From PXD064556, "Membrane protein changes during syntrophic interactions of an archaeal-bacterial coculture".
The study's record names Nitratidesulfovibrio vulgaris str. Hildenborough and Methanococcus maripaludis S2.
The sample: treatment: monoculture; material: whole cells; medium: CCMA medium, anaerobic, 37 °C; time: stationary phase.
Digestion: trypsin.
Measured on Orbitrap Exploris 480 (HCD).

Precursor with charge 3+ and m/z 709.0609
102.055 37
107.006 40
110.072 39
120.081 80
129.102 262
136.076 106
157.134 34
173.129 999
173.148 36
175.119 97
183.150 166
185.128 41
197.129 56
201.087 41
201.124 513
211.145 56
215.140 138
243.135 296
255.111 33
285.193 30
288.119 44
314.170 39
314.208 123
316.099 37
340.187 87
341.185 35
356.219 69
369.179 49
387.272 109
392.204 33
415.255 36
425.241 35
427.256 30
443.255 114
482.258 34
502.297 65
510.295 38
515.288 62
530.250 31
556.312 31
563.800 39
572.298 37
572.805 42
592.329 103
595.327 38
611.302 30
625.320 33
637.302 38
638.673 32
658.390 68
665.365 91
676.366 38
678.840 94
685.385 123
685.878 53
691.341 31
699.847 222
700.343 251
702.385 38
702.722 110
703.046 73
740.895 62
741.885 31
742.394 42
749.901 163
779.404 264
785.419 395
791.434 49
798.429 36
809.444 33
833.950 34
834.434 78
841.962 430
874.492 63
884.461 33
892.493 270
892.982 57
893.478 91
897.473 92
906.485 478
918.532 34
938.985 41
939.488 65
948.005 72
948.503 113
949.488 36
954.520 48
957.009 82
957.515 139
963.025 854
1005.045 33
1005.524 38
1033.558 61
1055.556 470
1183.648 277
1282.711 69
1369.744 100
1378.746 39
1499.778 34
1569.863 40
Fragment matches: 102.06 = imm E, 136.08 = imm Y, 157.13 = internal-IA-CO, 173.13 = a2, 175.12 = y1, 185.13 = internal-IA, 201.09 = internal-AE, 201.12 = b2, 215.14 = internal-LE-CO, 243.14 = internal-LE, 288.12 = internal-AES, 314.17 = internal-EIA, 314.21 = b3, 356.22 = internal-ILE, 387.27 = y3, 415.26 = a4, 425.24 = b4-H2O, 427.26 = internal-LEIA, 443.26 = b4, 502.30 = y4, 592.33 = y9^2, 665.37 = y5, 676.37 = y11-H2O^2, 685.39 = y11^2, 703.05 = precursor-H2O^3, 740.90 = y12-H2O^2, 749.90 = y12^2, 779.40 = y6, 785.42 = y13^2, 841.96 = y14^2, 892.49 = y7, 897.47 = y15-H2O^2, 906.49 = y15^2, 954.52 = y16-NH3^2, 963.03 = y16^2, 1055.56 = y8, 1183.65 = y9, 1282.71 = y10, 1369.74 = y11
Shortlist:
1) SILEIAESVKYINYDVIR (50%)
2) SLLEIAESVKYINYDVIR (50%)
Mass alone cannot separate the I and L versions.